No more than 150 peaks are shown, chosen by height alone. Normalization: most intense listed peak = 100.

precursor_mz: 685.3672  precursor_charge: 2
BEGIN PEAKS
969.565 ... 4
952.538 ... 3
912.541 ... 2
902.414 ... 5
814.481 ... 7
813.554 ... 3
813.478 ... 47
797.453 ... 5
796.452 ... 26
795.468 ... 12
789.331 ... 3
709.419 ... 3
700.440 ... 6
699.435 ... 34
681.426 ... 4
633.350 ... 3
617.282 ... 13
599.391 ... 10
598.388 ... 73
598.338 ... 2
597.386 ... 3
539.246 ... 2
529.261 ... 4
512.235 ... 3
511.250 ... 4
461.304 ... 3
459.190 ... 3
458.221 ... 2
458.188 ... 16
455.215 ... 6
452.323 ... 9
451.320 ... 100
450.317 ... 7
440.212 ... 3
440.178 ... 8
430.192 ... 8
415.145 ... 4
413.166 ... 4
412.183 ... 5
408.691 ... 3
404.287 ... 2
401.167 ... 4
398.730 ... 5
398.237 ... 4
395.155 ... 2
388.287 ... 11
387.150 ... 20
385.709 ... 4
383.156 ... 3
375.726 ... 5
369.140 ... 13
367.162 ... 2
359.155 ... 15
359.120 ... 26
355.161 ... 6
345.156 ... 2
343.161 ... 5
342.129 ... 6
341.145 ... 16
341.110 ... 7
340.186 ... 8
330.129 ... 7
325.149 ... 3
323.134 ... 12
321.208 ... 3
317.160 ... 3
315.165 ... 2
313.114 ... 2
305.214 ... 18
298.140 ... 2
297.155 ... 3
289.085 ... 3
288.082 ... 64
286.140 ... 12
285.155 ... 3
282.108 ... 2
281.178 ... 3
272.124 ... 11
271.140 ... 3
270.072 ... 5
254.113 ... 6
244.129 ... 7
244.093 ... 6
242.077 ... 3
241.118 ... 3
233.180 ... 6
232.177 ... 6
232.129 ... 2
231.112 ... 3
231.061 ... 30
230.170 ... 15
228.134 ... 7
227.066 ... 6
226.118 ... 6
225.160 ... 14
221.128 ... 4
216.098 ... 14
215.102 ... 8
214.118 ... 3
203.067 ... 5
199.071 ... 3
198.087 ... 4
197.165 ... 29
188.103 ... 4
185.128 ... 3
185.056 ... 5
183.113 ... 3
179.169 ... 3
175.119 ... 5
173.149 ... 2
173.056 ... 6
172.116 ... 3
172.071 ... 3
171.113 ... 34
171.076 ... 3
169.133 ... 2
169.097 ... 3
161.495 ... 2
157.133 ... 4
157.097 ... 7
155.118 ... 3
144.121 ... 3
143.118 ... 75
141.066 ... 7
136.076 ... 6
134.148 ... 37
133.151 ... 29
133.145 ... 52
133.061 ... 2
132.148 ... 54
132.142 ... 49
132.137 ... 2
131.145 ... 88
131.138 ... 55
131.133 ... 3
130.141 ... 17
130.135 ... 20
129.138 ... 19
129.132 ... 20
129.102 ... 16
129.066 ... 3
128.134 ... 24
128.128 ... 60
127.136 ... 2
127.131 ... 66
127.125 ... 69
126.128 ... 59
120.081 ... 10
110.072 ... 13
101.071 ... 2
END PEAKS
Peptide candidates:
* AVDDGVNTFK[+304.2071] [firm, 99%]
Modified residues: a TMTpro tag on K10 | Formula: C54[13C]7H97N13[15N]2O20 | Calculated monoisotopic mass: 1368.7210 Da | Intensity explained: 76% | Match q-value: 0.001 | Organism: Homo sapiens | Order not shown by the fragments: A1-V2
What each peak is: [(451.320, "y1+"), (598.388, "y2+"), (699.435, "y3+"), (813.478, "y4+"), (912.541, "y5+"), (969.565, "y6+"), (171.113, "b2+"), (286.140, "b3+"), (401.167, "b4+"), (458.188, "b5+"), (681.426, "y3-H2O+"), (795.468, "y4-H2O+"), (796.452, "y4-NH3+"), (952.538, "y6-NH3+"), (383.156, "b4-H2O+"), (440.178, "b5-H2O+"), (539.246, "b6-H2O+"), (143.118, "a2+"), (430.192, "a5+"), (129.102, "int. GV-CO"), (157.097, "int. GV"), (173.056, "int. DG"), (188.103, "int. NT-CO"), (198.087, "int. NT-H2O"), (203.067, "int. DD-CO"), (214.118, "int. VN"), (215.102, "int. VD"), (216.098, "int. NT"), (231.061, "int. DD"), (271.140, "int. GVN"), (272.124, "int. DGV"), (288.082, "int. DDG"), (297.155, "int. VNT-H2O"), (315.165, "int. VNT"), (330.129, "int. VDD"), (387.150, "int. VDDG"), (120.081, "imm F"), (305.214, "intact tag"), (126.128, "reporter ion"), (127.125, "reporter ion"), (127.131, "reporter ion"), (127.136, "reporter ion"), (128.128, "reporter ion"), (128.134, "reporter ion"), (129.132, "reporter ion"), (129.138, "reporter ion"), (130.135, "reporter ion"), (130.141, "reporter ion"), (131.133, "reporter ion"), (131.138, "reporter ion"), (131.145, "reporter ion"), (132.137, "reporter ion"), (132.142, "reporter ion"), (132.148, "reporter ion"), (133.145, "reporter ion"), (133.151, "reporter ion"), (134.148, "reporter ion"), (144.121, "a2+ isotope"), (172.116, "b2+ isotope"), (289.085, "int. DDG isotope"), (452.323, "y1+ isotope"), (459.190, "b5+ isotope"), (599.391, "y2+ isotope"), (700.440, "y3+ isotope"), (797.453, "y4-NH3+ isotope"), (814.481, "y4+ isotope")]

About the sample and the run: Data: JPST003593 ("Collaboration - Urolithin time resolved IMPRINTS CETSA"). The biological source of the sample is Homo sapiens. Conditions of this sample: strain: HEK293; material: cells; fraction: 2. The proteins had been digested by trypsin. The instrument was Q Exactive, and the fragmentation method was HCD.